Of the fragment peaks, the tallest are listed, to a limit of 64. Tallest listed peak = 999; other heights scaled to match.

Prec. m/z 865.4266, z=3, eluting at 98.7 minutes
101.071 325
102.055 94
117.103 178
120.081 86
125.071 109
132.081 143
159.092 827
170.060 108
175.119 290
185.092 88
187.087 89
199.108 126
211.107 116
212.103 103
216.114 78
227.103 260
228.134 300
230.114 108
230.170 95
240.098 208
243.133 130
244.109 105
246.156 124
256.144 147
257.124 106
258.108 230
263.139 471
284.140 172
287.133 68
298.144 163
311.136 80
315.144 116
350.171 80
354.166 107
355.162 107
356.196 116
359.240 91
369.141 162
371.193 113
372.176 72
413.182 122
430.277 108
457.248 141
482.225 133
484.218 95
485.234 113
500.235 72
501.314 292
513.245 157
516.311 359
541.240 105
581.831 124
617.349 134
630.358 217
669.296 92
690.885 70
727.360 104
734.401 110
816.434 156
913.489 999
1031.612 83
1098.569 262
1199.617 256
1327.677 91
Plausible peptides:
1) VQQELEPEAGWQTGQPWEAALAR, probability 0.99
Theoretical neutral mass: 2593.2561 Da; Matched intensity: 72%; Bonds covered: 15 of 22; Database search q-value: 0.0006; Stretches of unproven order: V1-Q2, L5-E6, P7-W11, G14-Q15
Ions assigned: 913.489 (y8), 159.092 (Imm-W), 101.071 (Imm-Q), 228.134 (b2), 501.314 (y5), 175.119 (y1), 1098.569 (y10), 227.103 (int EP), 1199.617 (y11), 258.108 (int QE), 630.358 (y6), 240.098 (int QE-H2O), 284.140 (int PW), 816.434 (y7), 256.144 (int PW-CO), 457.248 (y8++), 243.133 (int EL), 199.108 (int EP-CO), 246.156 (y2), 413.182 (int PWE), 211.107 (b2-NH3), 356.196 (b3), 315.144 (int WQ), 485.234 (b4), 371.193 (int QEL), 230.114 (int QT), 430.277 (y4), 354.166 (int ELE-H2O), 355.162 (int PEAG), 257.124 (int QQ), 541.240 (int QPWE), 244.109 (int GW), 727.360 (b6), 212.103 (int QT-H2O), 484.218 (int PWEA), 102.055 (Imm-E), 669.296 (int PEAGWQ), 359.240 (y3), 1327.677 (y12), 216.114 (int GW-CO), 372.176 (int ELE), 500.235 (int QELE), 287.133 (int QTG)

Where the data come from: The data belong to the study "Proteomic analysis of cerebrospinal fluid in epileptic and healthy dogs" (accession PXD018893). Sampled organism(s): Canis lupus familiaris. The sample: material: cerebrospinal fluid. Proteolytic enzyme: trypsin. For these measurements the instrument was Q Exactive Plus.